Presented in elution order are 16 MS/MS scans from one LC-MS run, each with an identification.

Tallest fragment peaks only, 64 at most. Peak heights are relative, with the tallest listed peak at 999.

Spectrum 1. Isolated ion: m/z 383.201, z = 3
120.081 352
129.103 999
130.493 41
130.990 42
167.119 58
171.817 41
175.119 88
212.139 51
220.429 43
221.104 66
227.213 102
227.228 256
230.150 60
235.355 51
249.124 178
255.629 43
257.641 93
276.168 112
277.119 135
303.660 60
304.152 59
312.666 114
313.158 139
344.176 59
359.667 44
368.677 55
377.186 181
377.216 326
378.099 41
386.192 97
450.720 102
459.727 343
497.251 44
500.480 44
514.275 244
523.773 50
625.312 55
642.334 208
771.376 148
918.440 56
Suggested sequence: TKFEQHTTR 0.99
Matched intensity: 60%; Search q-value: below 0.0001
Peaks accounted for: 120.081 -> imm(F), 459.727 -> y7++, 377.216 -> b3, 514.275 -> y4, 642.334 -> y5, 377.186 -> b6-H2O++, 249.124 -> y4-NH3++, 771.376 -> b6, 313.158 -> y5-NH3++, 277.119 -> internal FE, 312.666 -> y5-H2O++, 276.168 -> y2, 450.720 -> y7-H2O++, 386.192 -> b6++, 257.641 -> y4++, 175.119 -> y1, 230.150 -> b2, 918.440 -> y7, 625.312 -> y5-NH3, 212.139 -> b2-H2O, 523.773 -> y8++, 497.251 -> y4-NH3

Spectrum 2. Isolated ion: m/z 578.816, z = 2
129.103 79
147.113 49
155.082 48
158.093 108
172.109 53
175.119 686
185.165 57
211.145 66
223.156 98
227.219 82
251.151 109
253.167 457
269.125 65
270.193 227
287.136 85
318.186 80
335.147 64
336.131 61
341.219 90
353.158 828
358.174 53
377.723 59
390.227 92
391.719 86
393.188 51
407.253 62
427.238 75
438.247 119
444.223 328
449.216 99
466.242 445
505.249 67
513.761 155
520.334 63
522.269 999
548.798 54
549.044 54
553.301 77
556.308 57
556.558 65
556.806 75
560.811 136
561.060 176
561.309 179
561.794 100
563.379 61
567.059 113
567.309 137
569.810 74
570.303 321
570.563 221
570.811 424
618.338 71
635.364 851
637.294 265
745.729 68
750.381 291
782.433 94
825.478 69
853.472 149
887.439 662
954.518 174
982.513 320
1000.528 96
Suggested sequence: LRHIDFAER 0.99
Matched intensity: 61%; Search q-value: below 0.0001
Peaks accounted for: 522.269 -> y4, 635.364 -> b5, 175.119 -> y1, 887.439 -> y7, 253.167 -> b2-NH3, 444.223 -> y7++, 570.303 -> prec-NH3++, 982.513 -> b8, 750.381 -> y6, 637.294 -> y5, 270.193 -> b2, 954.518 -> a8, 513.761 -> y8-NH3++, 853.472 -> b7, 251.151 -> internal HI, 158.093 -> y1-NH3, 223.156 -> internal HI-CO, 782.433 -> b6, 390.227 -> b3-NH3, 391.719 -> b6++, 287.136 -> y2-NH3, 318.186 -> b5++, 427.238 -> b7++, 569.810 -> prec-H2O++, 618.338 -> b5-NH3, 825.478 -> a7, 520.334 -> b4, 407.253 -> b3, 358.174 -> y3-NH3

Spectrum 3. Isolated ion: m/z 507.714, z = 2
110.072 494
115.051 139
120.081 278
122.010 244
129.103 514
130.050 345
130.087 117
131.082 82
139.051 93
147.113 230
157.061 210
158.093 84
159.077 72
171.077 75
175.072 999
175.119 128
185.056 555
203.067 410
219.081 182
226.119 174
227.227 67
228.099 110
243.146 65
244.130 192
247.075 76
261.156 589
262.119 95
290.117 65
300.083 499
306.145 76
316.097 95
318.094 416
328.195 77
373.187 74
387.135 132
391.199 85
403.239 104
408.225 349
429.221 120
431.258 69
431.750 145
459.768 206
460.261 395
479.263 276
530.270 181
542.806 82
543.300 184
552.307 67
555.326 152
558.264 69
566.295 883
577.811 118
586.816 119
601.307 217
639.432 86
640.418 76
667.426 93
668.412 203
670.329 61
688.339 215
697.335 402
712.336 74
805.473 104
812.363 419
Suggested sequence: DSDMSAFNK 0.99
Matched intensity: 58%; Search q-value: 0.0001
Peaks accounted for: 175.072 -> a2, 566.295 -> y5, 261.156 -> y2, 185.056 -> b2-H2O, 129.103 -> y1-H2O, 300.083 -> b3-H2O, 812.363 -> y7, 318.094 -> b3, 203.067 -> b2, 697.335 -> y6, 408.225 -> y3, 120.081 -> imm(F), 479.263 -> y4, 147.113 -> y1, 244.130 -> y2-NH3, 219.081 -> internal MS, 130.087 -> y1-NH3, 262.119 -> internal FN, 391.199 -> y3-NH3, 131.082 -> internal SA-CO, 306.145 -> internal SAF, 247.075 -> internal DM, 159.077 -> internal SA, 290.117 -> internal MSA, 243.146 -> y2-H2O

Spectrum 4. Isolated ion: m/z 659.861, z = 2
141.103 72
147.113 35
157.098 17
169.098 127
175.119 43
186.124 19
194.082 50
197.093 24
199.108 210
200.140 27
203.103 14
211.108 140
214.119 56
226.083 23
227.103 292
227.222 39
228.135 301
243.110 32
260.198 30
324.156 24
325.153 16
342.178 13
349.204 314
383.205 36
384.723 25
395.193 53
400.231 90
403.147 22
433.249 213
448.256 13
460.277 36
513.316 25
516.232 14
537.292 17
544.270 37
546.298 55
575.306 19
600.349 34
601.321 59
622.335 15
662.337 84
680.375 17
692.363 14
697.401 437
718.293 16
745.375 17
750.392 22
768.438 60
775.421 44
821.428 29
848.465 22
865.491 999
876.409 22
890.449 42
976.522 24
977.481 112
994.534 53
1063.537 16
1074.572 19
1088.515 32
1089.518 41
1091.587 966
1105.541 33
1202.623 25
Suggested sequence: VQPEPAPSLPQR 0.99
Matched intensity: 82%; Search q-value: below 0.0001
Peaks accounted for: 865.491 -> y8, 1091.587 -> y10, 697.401 -> y6, 349.204 -> y6++, 228.135 -> b2, 227.103 -> internal PE, 433.249 -> y8++, 199.108 -> internal PE-CO, 211.108 -> b2-NH3, 169.098 -> internal PA, 400.231 -> y3, 141.103 -> internal PA-CO, 768.438 -> y7, 601.321 -> y11-H2O++, 546.298 -> y10++, 395.193 -> internal PEPA, 994.534 -> y9, 175.119 -> y1, 383.205 -> y3-NH3, 600.349 -> y5, 200.140 -> a2, 384.723 -> y7++, 513.316 -> y4, 1202.623 -> y11-NH3, 324.156 -> internal PEP, 976.522 -> y9-H2O, 848.465 -> y8-NH3, 537.292 -> y10-H2O++, 680.375 -> y6-NH3

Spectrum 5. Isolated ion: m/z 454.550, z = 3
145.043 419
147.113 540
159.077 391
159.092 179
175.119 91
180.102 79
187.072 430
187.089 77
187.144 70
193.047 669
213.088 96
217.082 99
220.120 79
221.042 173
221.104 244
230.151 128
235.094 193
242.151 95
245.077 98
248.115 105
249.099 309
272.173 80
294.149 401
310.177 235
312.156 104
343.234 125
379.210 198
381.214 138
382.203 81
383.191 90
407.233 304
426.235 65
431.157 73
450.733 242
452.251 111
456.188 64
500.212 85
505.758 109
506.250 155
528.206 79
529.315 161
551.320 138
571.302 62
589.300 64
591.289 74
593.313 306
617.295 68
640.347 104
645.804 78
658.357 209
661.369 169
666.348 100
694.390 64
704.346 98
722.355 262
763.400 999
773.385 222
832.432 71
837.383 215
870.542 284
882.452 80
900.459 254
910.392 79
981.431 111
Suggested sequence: AC[+45.9877]LQHPDVAAYK 0.90
Peaks accounted for: 763.400 -> y7, 193.047 -> a2, 147.113 -> y1, 900.459 -> y8, 450.733 -> y8++, 310.177 -> y2, 379.210 -> internal LQH, 221.042 -> b2, 506.250 -> y9-NH3++, 381.214 -> y3, 551.320 -> y5, 452.251 -> y4, 981.431 -> b9, 505.758 -> y9-H2O++, 312.156 -> internal PDV, 666.348 -> y6, 242.151 -> internal VAA, 383.191 -> internal PDVA, 382.203 -> y7++, 882.452 -> y8-H2O, 528.206 -> internal C[+45.9877]LQH, 910.392 -> b8, 645.804 -> y11++, 617.295 -> internal PDVAAY, 571.302 -> y10++
Looks chimeric with: ADEWLM(+15.99)K (2+, m/z 454.71): 187.072 -> b2, 294.149 -> y2, 407.233 -> y3, 593.313 -> y4, 722.355 -> y5, 837.383 -> y6

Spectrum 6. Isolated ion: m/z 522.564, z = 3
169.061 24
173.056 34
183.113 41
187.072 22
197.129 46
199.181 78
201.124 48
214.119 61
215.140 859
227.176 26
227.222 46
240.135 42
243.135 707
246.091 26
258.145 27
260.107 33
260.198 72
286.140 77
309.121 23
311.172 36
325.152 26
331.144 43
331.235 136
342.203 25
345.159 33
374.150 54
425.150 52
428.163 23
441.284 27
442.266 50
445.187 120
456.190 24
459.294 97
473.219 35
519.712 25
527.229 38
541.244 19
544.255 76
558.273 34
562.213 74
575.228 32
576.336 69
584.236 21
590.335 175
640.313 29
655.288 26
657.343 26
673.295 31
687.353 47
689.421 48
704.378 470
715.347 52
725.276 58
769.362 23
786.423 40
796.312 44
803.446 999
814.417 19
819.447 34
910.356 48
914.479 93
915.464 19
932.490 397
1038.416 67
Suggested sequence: GDLLEGANAYHC[+45.9877]EK 0.90
Peaks accounted for: 286.140 -> b3, 562.213 -> y4, 1038.416 -> y9, 725.276 -> y5, 425.150 -> y3, 910.356 -> y7, 796.312 -> y6, 173.056 -> b2, 575.228 -> y10-H2O++, 258.145 -> a3, 519.712 -> y9++, 584.236 -> y10++
Looks chimeric with: LEVNMQALK (2+, m/z 523.29): 243.135 -> b2, 260.198 -> y2, 331.235 -> y3, 342.203 -> b3, 459.294 -> y4, 590.335 -> y5, 704.378 -> y6, 715.347 -> b6, 803.446 -> y7, 932.490 -> y8

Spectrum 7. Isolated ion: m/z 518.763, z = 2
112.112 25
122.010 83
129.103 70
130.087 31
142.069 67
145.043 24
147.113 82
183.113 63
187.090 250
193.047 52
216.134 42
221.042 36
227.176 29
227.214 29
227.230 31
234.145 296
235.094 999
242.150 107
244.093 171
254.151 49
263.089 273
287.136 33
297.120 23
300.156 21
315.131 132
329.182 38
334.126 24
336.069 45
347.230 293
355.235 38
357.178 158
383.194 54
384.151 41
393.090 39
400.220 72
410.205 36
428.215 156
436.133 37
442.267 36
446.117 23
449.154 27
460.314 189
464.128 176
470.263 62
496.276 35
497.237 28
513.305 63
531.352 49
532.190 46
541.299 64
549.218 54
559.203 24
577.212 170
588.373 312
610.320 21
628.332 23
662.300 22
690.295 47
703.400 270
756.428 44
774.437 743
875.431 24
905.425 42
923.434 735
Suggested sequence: IC[+45.9877]ADGALLSK 0.90
Peaks accounted for: 235.094 -> a2, 774.437 -> y8, 923.434 -> y9, 588.373 -> y6, 234.145 -> y2, 347.230 -> y3, 263.089 -> b2, 703.400 -> y7, 460.314 -> y4, 244.093 -> internal ADG, 577.212 -> b6, 357.178 -> internal DGAL, 315.131 -> internal ADGA, 242.150 -> internal GAL, 147.113 -> y1, 129.103 -> y1-H2O, 549.218 -> a6, 193.047 -> internal C[+45.9877]A-CO, 531.352 -> y5, 690.295 -> b7, 336.069 -> internal C[+45.9877]AD, 756.428 -> y8-H2O, 905.425 -> y9-H2O, 216.134 -> y2-H2O, 393.090 -> internal C[+45.9877]ADG, 355.235 -> internal GALL, 221.042 -> internal C[+45.9877]A, 130.087 -> y1-NH3, 227.176 -> internal LL, 449.154 -> b4, 334.126 -> b3, 559.203 -> b6-H2O, 662.300 -> a7

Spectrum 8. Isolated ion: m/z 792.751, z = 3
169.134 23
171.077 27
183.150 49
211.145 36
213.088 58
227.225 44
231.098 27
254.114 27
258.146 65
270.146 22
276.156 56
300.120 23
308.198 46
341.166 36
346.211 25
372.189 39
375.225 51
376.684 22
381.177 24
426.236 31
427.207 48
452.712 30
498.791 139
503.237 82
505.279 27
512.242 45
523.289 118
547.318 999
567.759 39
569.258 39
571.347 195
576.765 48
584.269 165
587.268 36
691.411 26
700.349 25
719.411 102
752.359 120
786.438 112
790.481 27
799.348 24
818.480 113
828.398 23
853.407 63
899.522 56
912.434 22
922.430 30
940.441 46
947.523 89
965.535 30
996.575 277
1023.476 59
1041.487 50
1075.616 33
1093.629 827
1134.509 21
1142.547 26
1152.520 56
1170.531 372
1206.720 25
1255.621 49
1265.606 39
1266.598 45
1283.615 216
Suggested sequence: KNEPDPATSTEIPPLSQPVVEK 0.99
Matched intensity: 85%; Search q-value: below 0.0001
Peaks accounted for: 547.318 -> y10++, 1093.629 -> y10, 1170.531 -> b11, 996.575 -> y9, 1283.615 -> b12, 571.347 -> y5, 584.269 -> b5, 498.791 -> y9++, 752.359 -> b7, 523.289 -> internal PPLSQ, 786.438 -> y7, 258.146 -> y2-H2O, 853.407 -> b8, 1023.476 -> b10-H2O, 213.088 -> internal PD, 899.522 -> y8, 276.156 -> y2, 1152.520 -> b11-H2O, 375.225 -> y3, 1041.487 -> b10, 183.150 -> internal IP-CO, 1255.621 -> a12, 576.765 -> b11-H2O++, 427.207 -> b8++, 308.198 -> internal IPP, 940.441 -> b9, 1266.598 -> b12-NH3, 512.242 -> b10-H2O++, 569.258 -> internal PDPATS, 1265.606 -> b12-H2O, 372.189 -> b3, 587.268 -> internal PATSTE, 341.166 -> b6++, 211.145 -> internal IP, 1075.616 -> y10-H2O, 426.236 -> internal PLSQ, 922.430 -> b9-H2O, 231.098 -> internal TE, 1206.720 -> y11, 381.177 -> internal PDPA, 270.146 -> internal PAT, 376.684 -> b7++

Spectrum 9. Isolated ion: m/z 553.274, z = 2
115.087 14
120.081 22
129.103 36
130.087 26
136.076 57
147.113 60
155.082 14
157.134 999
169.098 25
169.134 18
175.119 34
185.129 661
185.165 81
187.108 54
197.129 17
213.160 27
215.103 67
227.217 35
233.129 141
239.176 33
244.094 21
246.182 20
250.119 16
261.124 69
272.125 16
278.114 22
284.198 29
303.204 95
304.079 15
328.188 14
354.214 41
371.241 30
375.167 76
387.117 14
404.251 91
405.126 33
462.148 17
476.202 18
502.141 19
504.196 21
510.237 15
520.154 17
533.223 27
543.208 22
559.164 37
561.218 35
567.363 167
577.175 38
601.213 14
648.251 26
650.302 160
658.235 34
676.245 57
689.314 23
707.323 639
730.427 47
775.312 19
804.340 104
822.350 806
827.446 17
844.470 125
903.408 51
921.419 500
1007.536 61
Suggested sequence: ALVDGPC[+45.9877]TGVK 0.90
Peaks accounted for: 157.134 -> a2, 822.350 -> y8, 185.129 -> b2, 707.323 -> y7, 921.419 -> y9, 650.302 -> y6, 804.340 -> y8-H2O, 303.204 -> y3, 404.251 -> y4, 185.165 -> internal LV-CO, 215.103 -> internal VD, 147.113 -> y1, 187.108 -> internal VD-CO, 903.408 -> y9-H2O, 129.103 -> y1-H2O, 405.126 -> internal GPC[+45.9877]T, 284.198 -> b3, 213.160 -> internal LV, 130.087 -> y1-NH3, 689.314 -> y7-H2O, 504.196 -> internal PC[+45.9877]TGV, 246.182 -> y2, 272.125 -> internal VDG, 304.079 -> internal GPC[+45.9877], 328.188 -> internal LVD, 155.082 -> internal GP

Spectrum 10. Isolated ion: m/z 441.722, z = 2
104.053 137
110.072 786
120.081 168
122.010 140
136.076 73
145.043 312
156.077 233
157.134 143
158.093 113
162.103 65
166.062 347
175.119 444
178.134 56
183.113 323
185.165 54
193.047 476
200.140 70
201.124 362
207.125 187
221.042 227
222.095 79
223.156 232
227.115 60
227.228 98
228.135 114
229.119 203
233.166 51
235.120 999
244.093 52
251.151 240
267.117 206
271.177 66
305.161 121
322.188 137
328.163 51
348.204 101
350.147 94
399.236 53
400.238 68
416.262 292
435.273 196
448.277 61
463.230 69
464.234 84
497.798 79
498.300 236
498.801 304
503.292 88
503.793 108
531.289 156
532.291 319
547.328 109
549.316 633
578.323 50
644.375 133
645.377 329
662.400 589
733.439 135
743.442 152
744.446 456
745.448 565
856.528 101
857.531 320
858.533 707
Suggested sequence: C[+45.9877]ALNIFR 0.90
Peaks accounted for: 549.316 -> y4, 662.400 -> y5, 193.047 -> a2, 175.119 -> y1, 645.377 -> y5-NH3, 532.291 -> y4-NH3, 221.042 -> b2, 435.273 -> y3, 120.081 -> imm(F), 122.010 -> a1, 322.188 -> y2, 733.439 -> y6, 305.161 -> y2-NH3, 158.093 -> y1-NH3
Looks chimeric with: LDPHLVLDQLR (3+, m/z 440.25): 229.119 -> b2, 416.262 -> y3, 463.230 -> b4, 531.289 -> y4, 644.375 -> y5, 743.442 -> y6, 856.528 -> y7

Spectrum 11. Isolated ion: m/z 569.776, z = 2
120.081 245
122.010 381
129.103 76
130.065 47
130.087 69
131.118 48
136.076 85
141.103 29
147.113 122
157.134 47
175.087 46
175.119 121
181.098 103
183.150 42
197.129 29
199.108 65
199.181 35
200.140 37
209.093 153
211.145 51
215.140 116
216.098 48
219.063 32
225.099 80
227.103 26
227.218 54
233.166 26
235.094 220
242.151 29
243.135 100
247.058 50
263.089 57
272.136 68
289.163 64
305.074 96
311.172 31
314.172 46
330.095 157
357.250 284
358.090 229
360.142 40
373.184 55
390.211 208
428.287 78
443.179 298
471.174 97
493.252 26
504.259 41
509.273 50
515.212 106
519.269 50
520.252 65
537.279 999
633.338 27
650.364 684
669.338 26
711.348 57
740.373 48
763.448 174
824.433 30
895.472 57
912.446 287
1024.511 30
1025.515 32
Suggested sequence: EPC[+45.9877]LIFTNR 0.90
Peaks accounted for: 537.279 -> y4, 650.364 -> y5, 912.446 -> y7, 120.081 -> imm(F), 358.090 -> b3-H2O, 235.094 -> internal C[+45.9877]L-CO, 390.211 -> y3, 763.448 -> y6, 209.093 -> b2-H2O, 175.119 -> y1, 471.174 -> b4-H2O, 272.136 -> y2-NH3, 199.108 -> a2, 520.252 -> y4-NH3, 289.163 -> y2, 263.089 -> internal C[+45.9877]L, 373.184 -> y3-NH3, 519.269 -> y4-H2O, 247.058 -> internal PC[+45.9877], 216.098 -> internal TN, 360.142 -> internal PC[+45.9877]L, 219.063 -> internal PC[+45.9877]-CO, 633.338 -> y5-NH3, 227.103 -> b2

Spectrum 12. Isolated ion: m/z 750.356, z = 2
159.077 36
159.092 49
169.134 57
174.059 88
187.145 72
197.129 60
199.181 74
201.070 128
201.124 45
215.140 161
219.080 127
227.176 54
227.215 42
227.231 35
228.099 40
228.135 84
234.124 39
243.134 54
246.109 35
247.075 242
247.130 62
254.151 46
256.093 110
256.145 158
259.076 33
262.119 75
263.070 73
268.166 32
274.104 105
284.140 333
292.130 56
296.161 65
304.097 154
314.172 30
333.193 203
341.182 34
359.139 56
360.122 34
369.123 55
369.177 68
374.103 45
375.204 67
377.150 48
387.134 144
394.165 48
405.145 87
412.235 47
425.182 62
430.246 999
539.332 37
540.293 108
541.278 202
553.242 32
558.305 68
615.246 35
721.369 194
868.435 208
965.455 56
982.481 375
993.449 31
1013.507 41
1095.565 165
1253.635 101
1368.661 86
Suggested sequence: MDGTLNFYQPWK 0.99
Matched intensity: 78%; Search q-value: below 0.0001
Peaks accounted for: 430.246 -> y3, 982.481 -> y7, 284.140 -> internal PW, 247.075 -> b2, 868.435 -> y6, 333.193 -> y2, 541.278 -> y4-NH3, 721.369 -> y5, 1095.565 -> y8, 215.140 -> internal TL, 256.145 -> internal PW-CO, 304.097 -> b3, 387.134 -> b4-H2O, 219.080 -> a2, 256.093 -> internal DGT-H2O, 540.293 -> y4-H2O, 274.104 -> internal DGT, 1253.635 -> y10, 405.145 -> b4, 1368.661 -> y11, 228.135 -> internal LN, 262.119 -> internal NF, 187.145 -> internal TL-CO, 558.305 -> y4, 375.204 -> internal LNF, 425.182 -> internal NFY, 197.129 -> internal TL-H2O, 292.130 -> internal YQ, 965.455 -> y7-NH3, 159.092 -> imm(W), 377.150 -> a4, 412.235 -> y3-H2O, 234.124 -> internal NF-CO, 159.077 -> internal GT, 615.246 -> b6-NH3, 553.242 -> internal NFYQ

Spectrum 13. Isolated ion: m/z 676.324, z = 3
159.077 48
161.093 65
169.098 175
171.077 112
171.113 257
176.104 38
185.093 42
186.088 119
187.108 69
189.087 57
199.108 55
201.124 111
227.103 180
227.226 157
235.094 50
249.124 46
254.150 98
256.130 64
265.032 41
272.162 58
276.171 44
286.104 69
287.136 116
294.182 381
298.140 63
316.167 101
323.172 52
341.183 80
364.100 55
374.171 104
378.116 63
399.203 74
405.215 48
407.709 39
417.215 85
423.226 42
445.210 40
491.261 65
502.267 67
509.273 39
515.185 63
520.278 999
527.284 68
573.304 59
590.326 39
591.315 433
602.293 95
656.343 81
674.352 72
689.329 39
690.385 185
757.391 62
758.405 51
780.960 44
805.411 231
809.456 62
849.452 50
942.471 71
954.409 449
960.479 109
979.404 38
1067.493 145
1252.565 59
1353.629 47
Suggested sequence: VATSPAFTGQLC[+45.9877]DVAPEFK 0.90
Peaks accounted for: 520.278 -> y4, 954.409 -> y8, 591.315 -> y5, 294.182 -> y2, 171.113 -> b2, 805.411 -> y7, 690.385 -> y6, 227.103 -> internal PE, 169.098 -> internal PA, 1067.493 -> y9, 186.088 -> internal GQ, 287.136 -> internal TGQ, 171.077 -> internal TS-H2O, 960.479 -> b10, 374.171 -> internal PEF, 316.167 -> internal PAF, 254.150 -> b3-H2O, 602.293 -> internal PAFTGQ, 417.215 -> internal PAFT, 656.343 -> b7-H2O, 341.183 -> b4-H2O, 674.352 -> b7, 942.471 -> b10-H2O, 527.284 -> b6, 502.267 -> y4-H2O, 161.093 -> internal TS-CO, 256.130 -> internal SPA, 298.140 -> internal APE, 378.116 -> internal LC[+45.9877]D, 757.391 -> b8-H2O, 573.304 -> y5-H2O, 1252.565 -> y11, 272.162 -> b3, 189.087 -> internal TS, 364.100 -> internal C[+45.9877]DV, 199.108 -> internal PE-CO, 159.077 -> internal TG, 405.215 -> y3-H2O, 1353.629 -> y12, 249.124 -> internal FT, 276.171 -> y2-H2O, 423.226 -> y3, 185.093 -> internal SP, 265.032 -> internal C[+45.9877]D, 445.210 -> internal APEF, 509.273 -> b6-H2O

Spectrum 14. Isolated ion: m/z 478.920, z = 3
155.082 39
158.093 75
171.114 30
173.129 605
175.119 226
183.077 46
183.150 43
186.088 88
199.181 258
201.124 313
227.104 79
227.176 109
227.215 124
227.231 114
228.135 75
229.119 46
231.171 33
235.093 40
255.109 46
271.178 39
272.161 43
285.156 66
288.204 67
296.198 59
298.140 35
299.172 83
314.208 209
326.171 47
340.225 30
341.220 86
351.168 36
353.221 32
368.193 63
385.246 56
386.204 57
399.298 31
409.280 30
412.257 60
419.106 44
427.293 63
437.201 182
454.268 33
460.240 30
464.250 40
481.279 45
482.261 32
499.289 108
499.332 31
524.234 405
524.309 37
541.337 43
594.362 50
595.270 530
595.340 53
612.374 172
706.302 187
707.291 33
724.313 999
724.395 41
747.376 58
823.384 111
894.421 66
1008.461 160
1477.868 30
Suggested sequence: SLLINAVEASC[+45.9877]IR 0.90
Peaks accounted for: 724.313 -> y6, 173.129 -> a2, 595.270 -> y5, 524.234 -> y4, 201.124 -> b2, 199.181 -> internal LL-CO, 175.119 -> y1, 314.208 -> b3, 706.302 -> y6-H2O, 437.201 -> y3, 612.374 -> b6, 1008.461 -> y9, 823.384 -> y7, 227.176 -> internal LL, 186.088 -> internal NA, 341.220 -> internal LIN, 299.172 -> internal INA, 228.135 -> internal IN, 158.093 -> y1-NH3, 288.204 -> y2, 285.156 -> internal NAV, 894.421 -> y8, 427.293 -> b4, 412.257 -> internal LINA, 296.198 -> b3-H2O, 594.362 -> b6-H2O, 229.119 -> internal VE, 541.337 -> b5, 271.178 -> y2-NH3, 524.309 -> b5-NH3, 298.140 -> y5++, 707.291 -> y6-NH3, 399.298 -> a4, 409.280 -> b4-H2O, 171.114 -> internal AV

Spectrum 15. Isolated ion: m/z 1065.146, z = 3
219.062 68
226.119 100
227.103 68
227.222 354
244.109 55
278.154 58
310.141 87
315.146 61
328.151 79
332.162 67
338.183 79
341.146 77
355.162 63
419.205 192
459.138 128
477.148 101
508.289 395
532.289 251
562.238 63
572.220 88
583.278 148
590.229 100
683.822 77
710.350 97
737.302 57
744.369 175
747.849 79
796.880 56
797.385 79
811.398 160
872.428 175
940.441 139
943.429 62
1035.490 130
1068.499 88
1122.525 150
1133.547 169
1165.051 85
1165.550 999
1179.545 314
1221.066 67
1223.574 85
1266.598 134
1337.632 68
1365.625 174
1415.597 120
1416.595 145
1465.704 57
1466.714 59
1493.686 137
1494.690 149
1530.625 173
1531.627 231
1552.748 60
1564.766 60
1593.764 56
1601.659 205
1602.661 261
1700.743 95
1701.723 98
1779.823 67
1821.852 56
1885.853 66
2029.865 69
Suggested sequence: RFDLPDQYSGWQVADC[+45.9877]TPQETSDGLYR 0.90
Peaks accounted for: 1165.550 -> y10, 508.289 -> y4, 1179.545 -> b10, 1602.661 -> y14 isotope, 532.289 -> b4, 1531.627 -> y13 isotope, 1601.659 -> y14, 419.205 -> b3, 744.369 -> b6, 872.428 -> b7, 1365.625 -> b11, 1530.625 -> y13, 811.398 -> y7, 1122.525 -> b9, 1494.690 -> b12 isotope, 583.278 -> y10++, 1416.595 -> y12 isotope, 940.441 -> y8, 1493.686 -> b12, 1266.598 -> y11, 1035.490 -> b8, 1415.597 -> y12, 226.119 -> internal PQ, 710.350 -> y6, 1700.743 -> y15, 1068.499 -> y9, 338.183 -> y2, 797.385 -> b13++ isotope, 341.146 -> internal PDQ, 1337.632 -> a11, 355.162 -> internal PQE, 315.146 -> internal WQ, 796.880 -> b13++, 244.109 -> internal GW

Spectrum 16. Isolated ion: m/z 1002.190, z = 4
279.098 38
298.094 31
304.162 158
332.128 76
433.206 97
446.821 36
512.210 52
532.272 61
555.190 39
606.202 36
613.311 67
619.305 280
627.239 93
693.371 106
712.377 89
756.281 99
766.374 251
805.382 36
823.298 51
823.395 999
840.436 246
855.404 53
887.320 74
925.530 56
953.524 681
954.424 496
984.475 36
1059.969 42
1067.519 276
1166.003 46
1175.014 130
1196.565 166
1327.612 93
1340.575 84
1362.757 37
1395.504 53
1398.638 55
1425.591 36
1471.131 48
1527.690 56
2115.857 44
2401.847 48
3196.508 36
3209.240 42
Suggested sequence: FLSAGHVQIPGNQDDEMYDETMEAMEIMGFSVEER 0.90
Matched intensity: 79%; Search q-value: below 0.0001
Peaks accounted for: 823.395 -> y7, 953.524 -> b9, 954.424 -> y8, 619.305 -> y5, 1067.519 -> y9, 766.374 -> y6, 840.436 -> b8, 1196.565 -> y10, 304.162 -> y2, 433.206 -> y3, 1327.612 -> y11, 627.239 -> internal PGNQDD, 712.377 -> b7, 332.128 -> internal MEA, 613.311 -> b6, 532.272 -> y4, 1527.690 -> y13, 925.530 -> a9, 1398.638 -> y12, 512.210 -> internal PGNQD, 1166.003 -> b21-NH3++, 279.098 -> internal YD, 805.382 -> y7-H2O

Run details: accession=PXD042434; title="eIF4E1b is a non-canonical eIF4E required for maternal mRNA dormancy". The sample was sourced from Danio rerio. The proteins had been digested by trypsin. Fragmentation = HCD.